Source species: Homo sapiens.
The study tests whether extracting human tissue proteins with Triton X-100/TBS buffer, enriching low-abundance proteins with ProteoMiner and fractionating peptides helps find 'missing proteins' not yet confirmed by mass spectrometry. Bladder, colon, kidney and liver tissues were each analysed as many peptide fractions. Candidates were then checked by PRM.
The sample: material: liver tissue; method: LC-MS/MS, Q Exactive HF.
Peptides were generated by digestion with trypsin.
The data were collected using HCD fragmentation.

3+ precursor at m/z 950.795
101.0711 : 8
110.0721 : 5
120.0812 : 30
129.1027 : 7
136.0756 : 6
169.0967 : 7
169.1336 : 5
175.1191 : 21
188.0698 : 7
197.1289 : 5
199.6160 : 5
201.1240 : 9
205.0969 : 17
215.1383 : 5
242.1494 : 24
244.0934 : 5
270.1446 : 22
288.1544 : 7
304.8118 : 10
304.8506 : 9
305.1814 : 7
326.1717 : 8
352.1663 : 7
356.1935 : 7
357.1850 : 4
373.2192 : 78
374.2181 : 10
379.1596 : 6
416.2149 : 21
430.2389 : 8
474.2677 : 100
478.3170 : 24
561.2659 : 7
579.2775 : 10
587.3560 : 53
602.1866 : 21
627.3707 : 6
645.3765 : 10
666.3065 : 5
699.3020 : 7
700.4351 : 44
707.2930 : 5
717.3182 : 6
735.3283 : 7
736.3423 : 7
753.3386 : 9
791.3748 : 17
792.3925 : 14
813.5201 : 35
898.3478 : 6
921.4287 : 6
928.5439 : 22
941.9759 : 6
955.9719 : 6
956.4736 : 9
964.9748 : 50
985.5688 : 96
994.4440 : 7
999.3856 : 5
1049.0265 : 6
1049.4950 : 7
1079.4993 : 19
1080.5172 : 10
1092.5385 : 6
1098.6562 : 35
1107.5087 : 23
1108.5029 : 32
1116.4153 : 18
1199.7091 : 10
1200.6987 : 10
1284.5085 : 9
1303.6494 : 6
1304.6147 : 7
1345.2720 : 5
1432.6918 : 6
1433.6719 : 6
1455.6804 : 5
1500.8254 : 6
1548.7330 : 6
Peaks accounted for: 101.0711 = imm(Q), 136.0756 = imm(Y), 169.0967 = internal PA, 175.1191 = y(1), 197.1289 = internal TL-H2O, 201.1240 = internal SL, 215.1383 = internal TL, 242.1494 = internal LQ, 244.0934 = internal DQ, 270.1446 = b(3)-H2O, 288.1544 = b(3), 356.1935 = y(3)-NH3, 373.2192 = y(3), 379.1596 = internal QYS, 416.2149 = b(4), 474.2677 = y(4), 561.2659 = b(5)-H2O, 579.2775 = b(5), 587.3560 = y(5), 602.1866 = internal PDGC[+57.0215]GD, 666.3065 = b(6), 700.4351 = y(6), 735.3283 = b(7)-H2O, 753.3386 = b(7), 813.5201 = y(7), 921.4287 = b(9), 928.5439 = y(8), 955.9719 = y(18)-H2O++, 956.4736 = y(18)-NH3++, 964.9748 = y(18)++, 985.5688 = y(9), 1049.0265 = y(20)++, 1092.5385 = y(21)++, 1098.6562 = y(10), 1199.7091 = y(11)
Possible peptides:
1. SSLQYSSPAPDGC[+57.0215]GDQTLGDLLLTPTR picked at isotope +1	90%
Modifications: carbamidomethylation on C13; Molecular formula: C120H193N33O45S; Calculated monoisotopic mass: 2848.3549 Da; Bonds covered: 16 of 26; Protein: Trifunctional purine biosynthetic protein adenosine-3 (GART, P22102); Location: 634-660; Organism: Homo sapiens; Precursor neutral mass: 2849.363 Da (M+1 peak); Order not fixed by the main ion series: S1-L3, P8-A9, P10-Q16, P25-T26